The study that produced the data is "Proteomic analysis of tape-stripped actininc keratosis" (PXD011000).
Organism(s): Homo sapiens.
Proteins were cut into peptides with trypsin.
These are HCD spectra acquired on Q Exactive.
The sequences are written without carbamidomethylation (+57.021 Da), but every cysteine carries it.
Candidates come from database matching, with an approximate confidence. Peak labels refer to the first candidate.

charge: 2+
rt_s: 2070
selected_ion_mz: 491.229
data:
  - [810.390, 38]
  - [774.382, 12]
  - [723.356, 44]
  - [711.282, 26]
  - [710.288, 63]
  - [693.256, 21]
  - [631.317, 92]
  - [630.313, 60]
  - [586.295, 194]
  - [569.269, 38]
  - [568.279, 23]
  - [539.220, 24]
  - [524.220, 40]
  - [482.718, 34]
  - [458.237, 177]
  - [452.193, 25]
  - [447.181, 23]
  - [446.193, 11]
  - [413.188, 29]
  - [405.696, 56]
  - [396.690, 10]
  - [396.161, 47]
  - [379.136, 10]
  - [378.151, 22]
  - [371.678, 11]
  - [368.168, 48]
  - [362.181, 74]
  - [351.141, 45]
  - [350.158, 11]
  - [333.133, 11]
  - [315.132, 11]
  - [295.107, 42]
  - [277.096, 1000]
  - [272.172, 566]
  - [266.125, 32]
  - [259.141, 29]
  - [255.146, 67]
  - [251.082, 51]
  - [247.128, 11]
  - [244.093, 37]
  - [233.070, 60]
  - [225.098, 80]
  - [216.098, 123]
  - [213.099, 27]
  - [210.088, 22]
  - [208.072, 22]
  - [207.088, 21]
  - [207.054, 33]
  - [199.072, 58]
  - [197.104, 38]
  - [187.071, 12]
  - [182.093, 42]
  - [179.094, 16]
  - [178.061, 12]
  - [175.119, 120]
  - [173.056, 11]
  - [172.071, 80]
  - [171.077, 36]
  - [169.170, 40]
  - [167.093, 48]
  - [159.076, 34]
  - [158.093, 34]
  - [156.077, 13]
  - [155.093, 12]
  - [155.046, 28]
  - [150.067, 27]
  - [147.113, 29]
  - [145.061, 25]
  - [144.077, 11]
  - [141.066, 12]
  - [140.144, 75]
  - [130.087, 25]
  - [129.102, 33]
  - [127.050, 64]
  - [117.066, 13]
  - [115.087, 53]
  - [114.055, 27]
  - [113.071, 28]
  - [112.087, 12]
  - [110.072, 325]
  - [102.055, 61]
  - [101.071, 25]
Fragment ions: {"imm. Q": 101.07, "imm. E": 102.06, "imm. H": 110.07, "imm. R-NH3": 112.09, "a2": 144.08, "b2-NH3": 155.05, "y1-NH3": 158.09, "int(GE-CO)": 159.08, "b2": 172.07, "y1": 175.12, "int(GE)": 187.07, "int(SH-CO)": 197.10, "int(SH-H2O)": 207.09, "int(SH)": 225.10, "y2-NH3": 255.15, "int(HQ)": 266.13, "y2": 272.17, "int(QGE)": 315.13, "y6++": 362.18, "a4": 368.17, "b4-H2O": 378.15, "b4-NH3": 379.14, "b4": 396.16, "y7-H2O++": 396.69, "y7++": 405.70, "int(HQGE)": 452.19, "y4": 458.24, "prec-NH3++": 482.72, "b5": 524.22, "y5-H2O": 568.28, "y5-NH3": 569.27, "y5": 586.30, "b7-NH3": 693.26, "b7": 710.29, "y6": 723.36, "y7": 810.39}
Assignment: GNSHQGEPR, 99%
Mods: none
Formula: C38H60N16O15
Share of listed intensity explained: 50%
Bonds covered: 6 of 8
Organism: Homo sapiens
Neutral mass: 980.443 Da
Peptide ends: one end was not made by the enzyme
Order not shown by the fragments: G1-N2, G6-E7